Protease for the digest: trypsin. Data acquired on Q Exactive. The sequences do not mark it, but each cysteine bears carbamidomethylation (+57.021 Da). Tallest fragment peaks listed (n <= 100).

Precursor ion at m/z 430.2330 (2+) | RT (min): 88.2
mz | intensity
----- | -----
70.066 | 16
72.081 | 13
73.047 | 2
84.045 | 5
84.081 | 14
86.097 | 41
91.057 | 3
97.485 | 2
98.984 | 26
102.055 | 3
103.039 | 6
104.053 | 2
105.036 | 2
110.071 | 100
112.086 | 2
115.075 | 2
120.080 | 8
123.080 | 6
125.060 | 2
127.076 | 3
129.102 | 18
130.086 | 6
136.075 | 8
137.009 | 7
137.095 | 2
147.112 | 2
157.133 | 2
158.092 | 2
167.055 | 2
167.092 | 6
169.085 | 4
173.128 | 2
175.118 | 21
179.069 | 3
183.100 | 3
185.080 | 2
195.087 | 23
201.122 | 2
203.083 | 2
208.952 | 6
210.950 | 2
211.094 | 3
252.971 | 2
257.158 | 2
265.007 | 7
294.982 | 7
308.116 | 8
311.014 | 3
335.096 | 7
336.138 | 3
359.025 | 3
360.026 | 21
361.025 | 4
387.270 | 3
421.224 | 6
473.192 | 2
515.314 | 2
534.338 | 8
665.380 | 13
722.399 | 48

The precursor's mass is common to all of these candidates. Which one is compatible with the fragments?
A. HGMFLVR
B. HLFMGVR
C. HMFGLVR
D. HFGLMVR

Candidate A: HGMFLVR.

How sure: 0.99
Ion assignments:
imm. V: 72.081
imm. L/I: 86.097
imm. M: 104.053
imm. H: 110.071
imm. R-NH3: 112.086
imm. F: 120.080
y1-NH3: 158.092
a2: 167.092
y1: 175.118
b2: 195.087
y2-NH3: 257.158
b3-H2O: 308.116
int GMF: 336.138
y3: 387.270
precursor-H2O++: 421.224
b4: 473.192
y4: 534.338
y5: 665.380
y6: 722.399